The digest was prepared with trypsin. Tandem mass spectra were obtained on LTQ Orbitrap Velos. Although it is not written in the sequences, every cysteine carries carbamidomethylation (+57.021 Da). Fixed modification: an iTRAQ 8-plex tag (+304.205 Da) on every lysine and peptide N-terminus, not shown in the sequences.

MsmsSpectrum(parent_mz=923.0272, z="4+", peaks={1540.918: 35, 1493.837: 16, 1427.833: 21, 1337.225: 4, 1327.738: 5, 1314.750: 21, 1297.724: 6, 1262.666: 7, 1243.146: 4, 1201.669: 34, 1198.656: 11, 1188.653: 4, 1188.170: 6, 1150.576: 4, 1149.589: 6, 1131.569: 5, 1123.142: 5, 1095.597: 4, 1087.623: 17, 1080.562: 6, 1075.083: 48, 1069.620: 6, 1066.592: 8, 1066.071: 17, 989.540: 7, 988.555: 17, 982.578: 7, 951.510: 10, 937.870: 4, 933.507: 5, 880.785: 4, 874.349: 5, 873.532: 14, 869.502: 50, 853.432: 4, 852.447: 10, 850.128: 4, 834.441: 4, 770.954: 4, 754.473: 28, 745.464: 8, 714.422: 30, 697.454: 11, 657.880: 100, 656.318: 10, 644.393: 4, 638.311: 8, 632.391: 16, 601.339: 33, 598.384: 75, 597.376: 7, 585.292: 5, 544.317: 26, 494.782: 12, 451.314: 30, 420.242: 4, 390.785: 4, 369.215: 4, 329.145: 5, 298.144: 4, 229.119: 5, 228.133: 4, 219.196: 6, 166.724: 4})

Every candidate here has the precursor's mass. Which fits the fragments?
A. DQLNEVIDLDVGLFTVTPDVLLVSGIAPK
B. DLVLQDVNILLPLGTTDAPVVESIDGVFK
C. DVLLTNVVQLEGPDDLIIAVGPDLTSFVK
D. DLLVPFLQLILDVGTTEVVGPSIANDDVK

B, sequence DLVLQDVNILLPLGTTDAPVVESIDGVFK.

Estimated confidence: 99%
Interpreted peaks: 451.314 is y1; 598.384 is y2; 697.454 is y3; 754.473 is y4; 869.502 is y5; 982.578 is y6; 1069.620 is y7; 1198.656 is y8; 1297.724 is y9; 1493.837 is y11; 1075.083 is y18++; 1188.170 is y20++; 420.242 is b1; 632.391 is b3; 745.464 is b4; 873.532 is b5; 988.555 is b6; 1087.623 is b7; 1201.669 is b8; 1314.750 is b9; 1427.833 is b10; 1540.918 is b11; 1066.071 is y18-H2O++; 228.133 is internal-NI; 229.119 is internal-VE; 329.145 is internal-DVN